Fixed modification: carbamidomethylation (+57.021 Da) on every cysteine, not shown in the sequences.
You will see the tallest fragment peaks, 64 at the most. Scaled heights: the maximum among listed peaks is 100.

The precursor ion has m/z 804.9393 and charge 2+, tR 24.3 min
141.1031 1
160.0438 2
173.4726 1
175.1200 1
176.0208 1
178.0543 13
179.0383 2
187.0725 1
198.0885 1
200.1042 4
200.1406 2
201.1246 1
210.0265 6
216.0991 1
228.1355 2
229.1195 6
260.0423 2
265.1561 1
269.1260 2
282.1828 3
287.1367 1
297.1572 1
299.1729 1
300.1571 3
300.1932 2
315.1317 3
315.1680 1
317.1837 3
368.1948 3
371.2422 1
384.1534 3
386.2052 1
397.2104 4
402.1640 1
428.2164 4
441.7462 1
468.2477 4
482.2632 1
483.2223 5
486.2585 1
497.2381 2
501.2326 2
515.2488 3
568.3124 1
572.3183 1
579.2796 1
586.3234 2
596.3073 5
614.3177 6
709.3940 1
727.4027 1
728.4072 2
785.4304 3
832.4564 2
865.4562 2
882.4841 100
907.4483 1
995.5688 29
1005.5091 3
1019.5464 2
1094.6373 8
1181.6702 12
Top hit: LDAQSVIPGGVNSPVR
Probability: 99%
Modified residues: none
Chemical formula: C69H117N21O23
Monoisotopic mass: 1607.8631 Da
Explained intensity: 75%
Organism: Kuenenia stuttgartiensis
Cleavage: one end was not made by the enzyme
Peak labels: y(1) (175.1200); int DA (187.0725); int QS-H2O (198.0885); int AQ (200.1042); a(2) (201.1246); int QS (216.0991); b(2) (229.1195); int AQS-H2O (269.1260); int SVI-H2O (282.1828); int AQS (287.1367); int QSV-H2O (297.1572); b(3) (300.1571); int SVI (300.1932); int DAQ (315.1317); int QSV (315.1680); y(3) (371.2422); int AQSV (386.2052); int DAQS (402.1640); b(4) (428.2164); y(9)++ (441.7462); b(5)-H2O (497.2381); b(5) (515.2488); y(5) (572.3183); a(6) (586.3234); b(6)-H2O (596.3073); b(6) (614.3177); b(7)-H2O (709.3940); b(7) (727.4027); y(7) (728.4072); y(8) (785.4304); y(9)-NH3 (865.4562); y(9) (882.4841); y(10) (995.5688); y(11) (1094.6373); y(12) (1181.6702)

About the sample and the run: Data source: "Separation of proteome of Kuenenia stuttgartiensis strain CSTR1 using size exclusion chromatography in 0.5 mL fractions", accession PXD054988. Material from Candidatus Kuenenia stuttgartensis was analysed. Sample conditions: run type: fraction series; strain: CSTR1; material: cell extract; extract: size exclusion fraction F18 (0.5 mL); fraction: F18. Digestion of the proteins employed trypsin. Note that the data were acquired on Orbitrap Fusion with HCD fragmentation.